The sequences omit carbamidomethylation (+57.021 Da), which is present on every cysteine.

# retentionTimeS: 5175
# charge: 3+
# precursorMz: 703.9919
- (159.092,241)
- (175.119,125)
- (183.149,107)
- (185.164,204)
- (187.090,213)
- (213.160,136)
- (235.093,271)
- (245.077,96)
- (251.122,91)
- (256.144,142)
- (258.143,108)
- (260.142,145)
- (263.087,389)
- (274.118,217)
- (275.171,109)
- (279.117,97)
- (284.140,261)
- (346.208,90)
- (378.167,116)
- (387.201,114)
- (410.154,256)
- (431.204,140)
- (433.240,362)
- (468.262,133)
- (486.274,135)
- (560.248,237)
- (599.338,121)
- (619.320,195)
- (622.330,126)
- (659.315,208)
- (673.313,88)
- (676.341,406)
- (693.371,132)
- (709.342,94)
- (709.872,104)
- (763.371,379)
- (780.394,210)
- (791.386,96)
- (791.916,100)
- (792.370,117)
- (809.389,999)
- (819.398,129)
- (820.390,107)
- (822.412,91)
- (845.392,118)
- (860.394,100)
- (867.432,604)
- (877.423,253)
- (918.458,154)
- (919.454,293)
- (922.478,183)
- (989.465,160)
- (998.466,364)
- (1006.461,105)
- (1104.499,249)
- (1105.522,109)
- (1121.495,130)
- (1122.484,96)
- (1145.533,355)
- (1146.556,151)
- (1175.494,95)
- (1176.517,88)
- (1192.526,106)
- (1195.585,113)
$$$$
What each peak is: 676.341 y6, 763.371 y7, 433.240 y4, 877.423 y8, 159.092 immonium W, 560.248 internal-PWFE, 659.315 y6-NH3, 619.320 y5, 918.458 b7, 260.142 b2, 431.204 internal-PWF, 1121.495 y10, 819.398 b6, 275.171 y2, 258.143 y2-NH3, 1192.526 y11, 1006.461 y9, 860.394 y8-NH3, 791.386 a6, 1175.494 y11-NH3, 346.208 y3, 673.313 b5-NH3
Proposed sequence: MKPWFEVADENSGWSAQK, 99%
Share of listed intensity explained: 32%; Observed mass: 2108.954 Da; Stretches of unproven order: M1-K2, P3-E6, Q17-K18
Looks chimeric with: MMFMSSATAFQR [z=2] - 175.119 y1, 263.087 b2, 410.154 b3, 622.330 y5, 693.371 y6, 867.432 y8, 998.466 y9, 1145.533 y10

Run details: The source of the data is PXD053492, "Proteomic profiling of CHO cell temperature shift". Derived from Cricetulus griseus. Sample conditions: strain: CHO-K1 (monoclonal antibody producing); material: cells; medium: SFM-II; treatment: 37 °C (no shift). Digestion protease: trypsin. Mass spectrometer: Orbitrap Eclipse. Fragmentation method: HCD.